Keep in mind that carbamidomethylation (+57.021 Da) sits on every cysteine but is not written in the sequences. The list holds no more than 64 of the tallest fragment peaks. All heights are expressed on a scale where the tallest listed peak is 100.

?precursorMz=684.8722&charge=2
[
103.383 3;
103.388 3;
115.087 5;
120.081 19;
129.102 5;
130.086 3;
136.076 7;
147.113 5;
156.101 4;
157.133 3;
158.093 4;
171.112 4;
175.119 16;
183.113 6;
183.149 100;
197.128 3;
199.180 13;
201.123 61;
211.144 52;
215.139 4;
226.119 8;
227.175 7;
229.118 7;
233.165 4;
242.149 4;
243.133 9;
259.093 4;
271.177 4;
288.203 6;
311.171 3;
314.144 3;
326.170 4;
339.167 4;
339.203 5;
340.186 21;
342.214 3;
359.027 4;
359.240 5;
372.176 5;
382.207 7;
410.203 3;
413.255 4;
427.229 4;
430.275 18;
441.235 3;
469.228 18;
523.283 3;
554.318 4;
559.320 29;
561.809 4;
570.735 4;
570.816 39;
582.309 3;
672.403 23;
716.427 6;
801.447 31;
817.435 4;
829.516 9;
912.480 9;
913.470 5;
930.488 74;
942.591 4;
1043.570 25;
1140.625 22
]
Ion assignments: {"y1 +R": 175.119, "y2 +L": 288.203, "y3 +A": 359.240, "y4 +A": 430.275, "y5 +E": 559.320, "y6 +I": 672.403, "y7 +E": 801.447, "y8 +E": 930.488, "y9 +L": 1043.570, "y10 +P": 1140.625, "y10²⁺": 570.816, "b2 +DI": 229.118, "b3 +P": 326.170, "y1-NH3": 158.093, "y2-NH3": 271.177, "y3-NH3": 342.214, "y4-NH3": 413.255, "y8-H2O": 912.480, "y8-NH3": 913.470, "y10-H2O²⁺": 561.809, "a2": 201.123, "int IP-CO": 183.149, "int IP": 211.144, "int LE-CO": 215.139, "int LE": 243.133, "int EE": 259.093, "int PLE": 340.186, "int LEE": 372.176, "int PLEE": 469.228, "int PLEEI": 582.309}
Top hit: DIPLEEIEAALR (0.99)
Chemical formula: C60H101N15O21; Calculated monoisotopic mass: 1367.7296 Da; Error: +0.1 ppm; Intensity explained: 78%; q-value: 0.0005
Probable second peptide in the scan: LGANAILGVSLAAAK, charge 2, m/z 684.92; its peaks: y1 147.113, b2 171.112, b3 242.149, b5 427.229, y8 716.427, y9 829.516

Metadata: The peptides come from proteins digested with trypsin. The instrument was Q Exactive, and the fragmentation method was HCD.